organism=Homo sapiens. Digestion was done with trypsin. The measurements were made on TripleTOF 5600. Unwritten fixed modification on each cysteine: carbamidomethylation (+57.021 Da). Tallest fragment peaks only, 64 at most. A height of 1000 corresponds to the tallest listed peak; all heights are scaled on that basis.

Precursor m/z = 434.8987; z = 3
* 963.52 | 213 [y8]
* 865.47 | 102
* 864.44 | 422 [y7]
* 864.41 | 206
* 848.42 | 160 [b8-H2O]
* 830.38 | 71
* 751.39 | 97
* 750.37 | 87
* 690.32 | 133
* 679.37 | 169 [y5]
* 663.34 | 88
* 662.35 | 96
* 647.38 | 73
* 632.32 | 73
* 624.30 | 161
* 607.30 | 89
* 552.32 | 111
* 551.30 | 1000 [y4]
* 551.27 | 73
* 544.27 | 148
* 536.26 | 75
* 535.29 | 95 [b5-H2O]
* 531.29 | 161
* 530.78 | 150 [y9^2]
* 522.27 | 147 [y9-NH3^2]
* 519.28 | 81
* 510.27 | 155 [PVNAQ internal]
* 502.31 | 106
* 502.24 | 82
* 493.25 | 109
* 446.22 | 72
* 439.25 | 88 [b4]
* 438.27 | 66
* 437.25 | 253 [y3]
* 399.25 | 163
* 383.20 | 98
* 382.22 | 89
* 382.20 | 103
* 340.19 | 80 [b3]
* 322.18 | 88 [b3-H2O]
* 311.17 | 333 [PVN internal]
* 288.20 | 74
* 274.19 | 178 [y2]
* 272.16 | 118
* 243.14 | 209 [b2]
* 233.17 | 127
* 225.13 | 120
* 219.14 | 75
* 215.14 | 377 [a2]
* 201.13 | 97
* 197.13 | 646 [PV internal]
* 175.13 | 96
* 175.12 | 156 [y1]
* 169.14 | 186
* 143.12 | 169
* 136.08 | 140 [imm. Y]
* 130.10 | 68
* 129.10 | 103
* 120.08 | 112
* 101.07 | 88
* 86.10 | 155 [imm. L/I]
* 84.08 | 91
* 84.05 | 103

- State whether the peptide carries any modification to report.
  No, none.

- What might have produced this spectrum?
  * ELPVNAQNYVR	99%

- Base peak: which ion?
  m/z 551.30 corresponds to y4, i.e. the last 4 residues (NYVR), charge 1+.

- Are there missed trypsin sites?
  Missed cleavages: none.